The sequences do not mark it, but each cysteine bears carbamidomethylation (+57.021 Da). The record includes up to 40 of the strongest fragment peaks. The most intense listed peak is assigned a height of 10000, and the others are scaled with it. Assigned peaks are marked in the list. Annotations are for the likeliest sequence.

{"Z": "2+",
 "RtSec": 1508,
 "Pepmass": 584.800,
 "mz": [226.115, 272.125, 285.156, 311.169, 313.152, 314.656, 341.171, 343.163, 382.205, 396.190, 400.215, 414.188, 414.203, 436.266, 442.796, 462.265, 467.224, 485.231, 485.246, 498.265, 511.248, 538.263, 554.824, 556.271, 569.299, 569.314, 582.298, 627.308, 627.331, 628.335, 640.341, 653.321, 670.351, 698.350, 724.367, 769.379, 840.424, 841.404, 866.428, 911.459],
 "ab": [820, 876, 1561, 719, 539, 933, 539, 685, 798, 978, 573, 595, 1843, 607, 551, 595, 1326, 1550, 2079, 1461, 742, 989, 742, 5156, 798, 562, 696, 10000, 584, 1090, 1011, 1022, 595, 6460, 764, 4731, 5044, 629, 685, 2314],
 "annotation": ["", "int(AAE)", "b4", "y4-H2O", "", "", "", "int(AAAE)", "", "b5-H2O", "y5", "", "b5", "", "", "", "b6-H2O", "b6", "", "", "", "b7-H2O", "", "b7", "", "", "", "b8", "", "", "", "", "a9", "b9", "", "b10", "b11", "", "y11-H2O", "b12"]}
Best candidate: AAAAEAAAAAAAAPA
Probability: 99%
Modified residues: none
Calculated mass: 1167.5884 Da
Bond coverage: 9 of 14
Taxon: Caulobacter vibrioides
Precursor neutral mass: 1167.585 Da

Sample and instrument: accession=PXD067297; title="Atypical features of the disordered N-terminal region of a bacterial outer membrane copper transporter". Sample species: Caulobacter vibrioides NA1000. Sample details: strain: NA1000; medium: PYE. Proteolysis was carried out with trypsin. MS instrument: timsTOF Pro.